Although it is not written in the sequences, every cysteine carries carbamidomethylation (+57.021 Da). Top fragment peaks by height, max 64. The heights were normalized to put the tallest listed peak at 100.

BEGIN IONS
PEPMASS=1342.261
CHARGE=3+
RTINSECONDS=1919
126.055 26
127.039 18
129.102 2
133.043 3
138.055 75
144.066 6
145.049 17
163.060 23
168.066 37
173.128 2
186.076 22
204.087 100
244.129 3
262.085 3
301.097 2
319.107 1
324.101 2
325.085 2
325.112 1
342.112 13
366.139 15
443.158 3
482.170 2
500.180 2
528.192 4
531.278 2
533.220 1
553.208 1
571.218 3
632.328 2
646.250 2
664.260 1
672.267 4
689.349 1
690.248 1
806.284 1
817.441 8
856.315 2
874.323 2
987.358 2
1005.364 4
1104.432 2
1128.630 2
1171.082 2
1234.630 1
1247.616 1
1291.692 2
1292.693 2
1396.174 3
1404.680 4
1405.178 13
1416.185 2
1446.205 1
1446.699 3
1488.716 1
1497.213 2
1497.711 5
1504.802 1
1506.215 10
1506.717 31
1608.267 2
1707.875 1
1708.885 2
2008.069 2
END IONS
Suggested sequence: TVDKSTGKPTLYN(HexNAc2Hex5)VSLVMSDTAGTCY
Probability: 0.90
Close rivals: none
Formula: C166H270N32O78S2; Monoisotopic mass: 4023.7586 Da; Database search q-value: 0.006; Protein match: Immunoglobulin mu heavy chain (P0DOX6); Position in protein: 551-576; Taxon: Homo sapiens; Precursor neutral mass: 4023.761 Da
Peaks accounted for: 342.112 y2 +CY | 443.158 y3 +T | 500.180 y4 +G | 571.218 y5 +A | 672.267 y6 +T | 874.323 y8 +SD | 1005.364 y9 +M | 1104.432 y10 +V | 531.278 b5 | 632.328 b6 +T | 689.349 b7 +G | 817.441 b8 +K | 1128.630 b11 +PTL | 1291.692 b12 +Y | 1504.802 b14 +NV | 324.101 y2-H2O | 482.170 y4-H2O | 553.208 y5-H2O | 856.315 y8-H2O | 987.358 y9-H2O | 173.128 a2 | 138.055 oxonium HexNAc fragment | 144.066 oxonium HexNAc fragment | 168.066 oxonium HexNAc-2H2O | 186.076 oxonium HexNAc-H2O | 204.087 oxonium HexNAc | 366.139 oxonium HexHexNAc | 528.192 oxonium Hex2HexNAc | 1404.680 Y0++ | 1506.215 Y1++ | 244.129 internal DK | 262.085 internal TC | 301.097 internal GTC-H2O | 319.107 internal GTC | 133.043 imm(C(cam)) | 1292.693 b12 iso1 | 1405.178 Y0++ iso1 | 1506.717 Y1++ iso1

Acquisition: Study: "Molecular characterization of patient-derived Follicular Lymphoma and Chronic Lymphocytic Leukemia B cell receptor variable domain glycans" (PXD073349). Source organism: Homo sapiens. The sample: material: B cell receptor immunoglobulin (gel band); isotype: IgM. The protein sample was treated with trypsin for digestion. Instrument: Orbitrap Exploris 480.